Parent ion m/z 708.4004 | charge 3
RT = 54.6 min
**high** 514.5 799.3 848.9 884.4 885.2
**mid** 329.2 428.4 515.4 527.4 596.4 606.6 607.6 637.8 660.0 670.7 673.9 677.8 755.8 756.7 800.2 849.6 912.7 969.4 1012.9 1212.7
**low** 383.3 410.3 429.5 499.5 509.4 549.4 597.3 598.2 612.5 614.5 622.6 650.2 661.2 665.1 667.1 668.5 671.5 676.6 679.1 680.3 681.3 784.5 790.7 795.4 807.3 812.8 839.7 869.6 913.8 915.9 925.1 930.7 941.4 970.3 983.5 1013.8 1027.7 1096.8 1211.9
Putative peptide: VSGLAVSVAKPSPPQGFSPGLK, very likely, 90%
PTMs: none | Molecular formula: C97H159N25O28 | Calculated monoisotopic mass: 2122.1786 Da | Explained intensity: 63% | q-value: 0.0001
Assigned peaks: 799.3 [y(16)²⁺], 884.4 [y(18)²⁺], 848.9 [y(17)²⁺], 514.5 [y(10)²⁺], 606.6 [y(12)²⁺], 755.8 [y(15)²⁺], 670.7 [y(13)²⁺], 969.4 [y(20)²⁺], 912.7 [b(10)], 596.4 [b(7)-H2O], 428.4 [b(5)], 527.4 [b(6)], 930.7 [y(9)], 1211.9 [y(12)], 1096.8 [b(12)], 410.3 [b(5)-H2O], 784.5 [b(9)], 509.4 [b(6)-H2O], 913.8 [b(10)+i], 614.5 [b(7)], 1027.7 [y(10)], 597.3 [b(7)-H2O+i]

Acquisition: Species: Gallus gallus. Recorded for this sample: material: spermatozoa. Enzyme used for proteolysis: trypsin. The mass spectrometer was LTQ Orbitrap Velos. Expect fragment mass errors of up to 0.5 m/z.